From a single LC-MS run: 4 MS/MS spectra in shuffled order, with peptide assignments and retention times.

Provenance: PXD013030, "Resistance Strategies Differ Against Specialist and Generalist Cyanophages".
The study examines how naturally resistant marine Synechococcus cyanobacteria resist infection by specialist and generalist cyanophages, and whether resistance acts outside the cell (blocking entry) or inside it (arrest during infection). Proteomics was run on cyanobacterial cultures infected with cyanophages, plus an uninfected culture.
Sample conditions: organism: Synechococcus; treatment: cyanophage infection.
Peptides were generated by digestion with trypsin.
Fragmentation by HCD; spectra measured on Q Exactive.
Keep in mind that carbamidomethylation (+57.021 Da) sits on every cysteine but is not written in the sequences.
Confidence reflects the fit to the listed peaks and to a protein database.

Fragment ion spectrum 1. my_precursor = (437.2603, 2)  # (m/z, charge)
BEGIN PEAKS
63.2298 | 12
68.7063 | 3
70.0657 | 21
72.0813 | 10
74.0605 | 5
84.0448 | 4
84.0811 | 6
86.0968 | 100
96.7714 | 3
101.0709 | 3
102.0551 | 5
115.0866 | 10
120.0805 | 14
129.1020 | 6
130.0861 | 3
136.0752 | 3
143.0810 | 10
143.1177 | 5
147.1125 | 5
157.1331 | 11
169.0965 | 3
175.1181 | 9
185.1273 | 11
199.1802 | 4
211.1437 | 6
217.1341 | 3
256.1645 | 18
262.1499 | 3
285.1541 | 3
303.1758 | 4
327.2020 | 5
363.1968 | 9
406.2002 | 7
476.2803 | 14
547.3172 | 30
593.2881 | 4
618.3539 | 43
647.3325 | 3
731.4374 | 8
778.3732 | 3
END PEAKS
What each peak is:
y1 175.12
y2 262.15
y3 363.20
y4 476.28
y5 547.32
y6 618.35
y7 731.44
b2 143.08
b3 256.16
b4 327.20
a2 115.09
internal AI-28 157.13
internal AI 185.13
immonium T 74.06
immonium L/I 86.10
Best hit: AAIAALTSR [very strong, 99%]
Eluted at 100.6 min

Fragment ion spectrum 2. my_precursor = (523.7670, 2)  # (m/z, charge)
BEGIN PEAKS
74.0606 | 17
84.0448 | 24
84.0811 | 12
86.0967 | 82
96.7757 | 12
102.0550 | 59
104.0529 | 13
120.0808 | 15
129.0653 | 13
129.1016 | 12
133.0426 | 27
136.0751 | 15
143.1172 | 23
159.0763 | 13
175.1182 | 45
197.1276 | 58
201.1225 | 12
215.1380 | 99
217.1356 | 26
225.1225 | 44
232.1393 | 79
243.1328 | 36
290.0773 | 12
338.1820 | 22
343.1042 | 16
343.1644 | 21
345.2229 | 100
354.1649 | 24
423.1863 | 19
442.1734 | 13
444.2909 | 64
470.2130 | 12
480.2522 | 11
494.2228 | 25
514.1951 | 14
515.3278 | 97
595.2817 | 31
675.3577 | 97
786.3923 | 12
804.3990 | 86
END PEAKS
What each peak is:
y1 175.12
y2 232.14
y3 345.22
y4 444.29
y5 515.33
y6 675.36
y6^2+ 338.18
y7 804.40
b2 243.13
y7-18 786.39
b2-18 225.12
b3-18 354.16
b4-18 514.20
a1 102.06
a2 215.14
internal EC 290.08
immonium E-18 84.04
immonium L/I 86.10
immonium C(cam) 133.04
Best hit: ELECAVLGR [very strong, 99%]
Eluted at 117.2 min

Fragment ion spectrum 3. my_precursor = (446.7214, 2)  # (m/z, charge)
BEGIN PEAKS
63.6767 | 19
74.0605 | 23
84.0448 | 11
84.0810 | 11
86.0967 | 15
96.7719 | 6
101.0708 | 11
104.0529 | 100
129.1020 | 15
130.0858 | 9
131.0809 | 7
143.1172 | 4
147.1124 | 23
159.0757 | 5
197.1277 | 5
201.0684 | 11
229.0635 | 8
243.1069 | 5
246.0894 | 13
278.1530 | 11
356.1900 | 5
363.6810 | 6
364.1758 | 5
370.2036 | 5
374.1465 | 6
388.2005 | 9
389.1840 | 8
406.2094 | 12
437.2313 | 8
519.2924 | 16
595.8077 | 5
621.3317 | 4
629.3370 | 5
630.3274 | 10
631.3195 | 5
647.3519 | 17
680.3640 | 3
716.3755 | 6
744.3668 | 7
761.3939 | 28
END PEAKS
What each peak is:
y1 147.11
y2 278.15
y3 406.21
y4 519.29
y5 647.35
y6 761.39
b2 246.09
b3 374.15
y1-18 129.10
y1-17 130.09
y3-18 388.20
y3-17 389.18
y5-17 630.33
y6-17 744.37
b2-17 229.06
internal NQ 243.11
internal NQI 356.19
internal QIQ 370.20
immonium Q-17 84.04
immonium K-17 84.08
immonium L/I 86.10
immonium Q 101.07
immonium M 104.05
Best hit: MNQIQMK [very strong, 99%]
Eluted at 76.3 min

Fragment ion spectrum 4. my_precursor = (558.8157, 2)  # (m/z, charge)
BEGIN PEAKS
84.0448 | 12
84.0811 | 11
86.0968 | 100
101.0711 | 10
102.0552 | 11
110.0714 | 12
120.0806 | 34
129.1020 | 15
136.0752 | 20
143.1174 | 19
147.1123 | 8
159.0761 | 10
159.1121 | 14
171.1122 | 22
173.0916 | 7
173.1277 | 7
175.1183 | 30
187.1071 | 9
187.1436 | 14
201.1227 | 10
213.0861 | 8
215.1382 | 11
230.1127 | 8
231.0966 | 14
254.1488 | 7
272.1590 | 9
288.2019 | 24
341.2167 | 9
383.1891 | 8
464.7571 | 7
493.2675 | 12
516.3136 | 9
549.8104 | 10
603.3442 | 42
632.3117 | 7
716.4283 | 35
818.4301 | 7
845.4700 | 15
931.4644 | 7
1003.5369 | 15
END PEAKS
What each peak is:
y1 175.12
y2 288.20
y4 516.31
y5 603.34
y6 716.43
y7 845.47
y9 1003.54
b2 171.11
b3 272.16
y8-18^2+ 464.76
y9-18^2+ 493.27
b3-18 254.15
b4-18 383.19
a2 143.12
precursor-18^2+ 549.81
internal GT 159.08
internal SV-28 159.11
internal LS-28 173.13
internal SV 187.11
internal LS 201.12
internal TE-18 213.09
internal TE 231.10
immonium E-18 84.04
immonium L/I 86.10
immonium E 102.06
Best hit: LGTELSVEIR [very strong, 99%]
Eluted at 144.4 min